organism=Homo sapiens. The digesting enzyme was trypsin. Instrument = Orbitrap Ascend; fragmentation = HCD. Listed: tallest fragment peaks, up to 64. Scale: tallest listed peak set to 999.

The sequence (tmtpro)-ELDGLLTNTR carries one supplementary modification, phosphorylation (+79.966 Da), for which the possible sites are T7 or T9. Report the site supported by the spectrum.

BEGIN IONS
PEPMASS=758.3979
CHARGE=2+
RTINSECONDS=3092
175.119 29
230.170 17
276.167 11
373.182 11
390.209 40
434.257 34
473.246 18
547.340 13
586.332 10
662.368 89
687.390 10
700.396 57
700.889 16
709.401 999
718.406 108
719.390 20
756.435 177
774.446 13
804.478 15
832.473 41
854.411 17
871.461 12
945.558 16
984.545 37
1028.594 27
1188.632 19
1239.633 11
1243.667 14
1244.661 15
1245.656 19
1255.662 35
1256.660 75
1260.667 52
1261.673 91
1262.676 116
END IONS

The answer is T7, corresponding to (tmtpro)-ELDGLLT(ph)NTR. Take y2 at 276.167 and y3 at 390.209: this evidence fits T7 and not T9.

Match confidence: 90%
Fragment annotation:
175.119,y1 +R
276.167,y2 +T
390.209,y3 +N
854.411,y7
434.257,b1 +(tmtpro)-E
547.340,b2 +L
662.368,b3 +D
719.390,b4 +G
832.473,b5 +L
945.558,b6 +L
373.182,y3-NH3
473.246,y4-H3PO4
586.332,y5-H3PO4
756.435,y7-H3PO4
871.461,y8-H3PO4
984.545,y9-H3PO4
1028.594,b7-H3PO4
804.478,a5
709.401,precursor-H3PO4++